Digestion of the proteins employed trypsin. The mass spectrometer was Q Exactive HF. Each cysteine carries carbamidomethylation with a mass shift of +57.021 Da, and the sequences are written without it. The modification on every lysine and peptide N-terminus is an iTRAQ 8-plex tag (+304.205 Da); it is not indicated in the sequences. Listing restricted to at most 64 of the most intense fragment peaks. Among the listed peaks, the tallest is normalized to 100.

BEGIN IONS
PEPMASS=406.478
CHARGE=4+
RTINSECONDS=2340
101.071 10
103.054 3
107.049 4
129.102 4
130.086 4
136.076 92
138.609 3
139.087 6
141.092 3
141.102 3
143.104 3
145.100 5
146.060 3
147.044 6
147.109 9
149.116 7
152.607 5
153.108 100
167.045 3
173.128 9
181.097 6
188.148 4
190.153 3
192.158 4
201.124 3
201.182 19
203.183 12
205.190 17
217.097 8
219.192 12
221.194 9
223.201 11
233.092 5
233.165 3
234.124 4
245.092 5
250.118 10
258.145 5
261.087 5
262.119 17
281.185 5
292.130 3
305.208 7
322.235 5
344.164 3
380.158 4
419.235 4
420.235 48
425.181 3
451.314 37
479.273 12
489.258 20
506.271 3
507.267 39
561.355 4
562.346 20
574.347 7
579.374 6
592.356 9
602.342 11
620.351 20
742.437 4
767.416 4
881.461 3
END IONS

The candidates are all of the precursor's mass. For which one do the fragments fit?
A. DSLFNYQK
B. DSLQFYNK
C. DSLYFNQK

The answer is A. Matched b and y ions stand at 9 for A, 5 for B and 6 for C.

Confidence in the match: 99%
Marked peaks: y(1) (451.314), y(2) (579.374), y(3) (742.437), y(7)++ (602.342), b(1) (420.235), b(2) (507.267), b(3) (620.351), b(4) (767.416), b(5) (881.461), y(2)-NH3 (562.346), b(2)-H2O (489.258), a(2) (479.273), a(3) (592.356), int. SL-CO (173.128), int. SL (201.124), int. FN-CO (234.124), int. FN (262.119), int. YQ (292.130), int. FNY (425.181), immonium Q (101.071), immonium Y (136.076), tag ion (305.208)